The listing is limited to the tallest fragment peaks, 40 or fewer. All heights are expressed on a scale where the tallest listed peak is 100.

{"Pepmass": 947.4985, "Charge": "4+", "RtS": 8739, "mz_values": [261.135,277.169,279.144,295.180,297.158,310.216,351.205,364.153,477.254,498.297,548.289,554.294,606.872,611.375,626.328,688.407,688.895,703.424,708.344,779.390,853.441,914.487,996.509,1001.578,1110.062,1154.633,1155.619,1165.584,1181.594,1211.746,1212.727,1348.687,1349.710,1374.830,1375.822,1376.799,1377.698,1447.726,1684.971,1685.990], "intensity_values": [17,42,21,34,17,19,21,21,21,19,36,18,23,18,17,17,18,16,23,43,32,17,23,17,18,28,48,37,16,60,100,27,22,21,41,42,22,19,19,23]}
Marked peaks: y(4) 548.289; y(7) 853.441; y(18)++ 996.509; y(12) 1447.726
Likeliest peptide: DVTFDPELVDPVVAAGAVVTSSGIVFFSNPAHPEFR (60%); else another sequence or form (40%)

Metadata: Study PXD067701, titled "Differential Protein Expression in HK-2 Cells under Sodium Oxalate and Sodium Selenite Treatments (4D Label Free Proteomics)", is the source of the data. Sampled organism(s): Homo sapiens. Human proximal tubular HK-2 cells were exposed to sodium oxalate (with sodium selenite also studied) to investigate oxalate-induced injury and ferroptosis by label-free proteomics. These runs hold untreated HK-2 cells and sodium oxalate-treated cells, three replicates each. Sample conditions: strain: HK-2; material: cells; treatment: sodium oxalate. The proteins were cleaved with trypsin. Fragmentation: HCD; instrument: Q Exactive.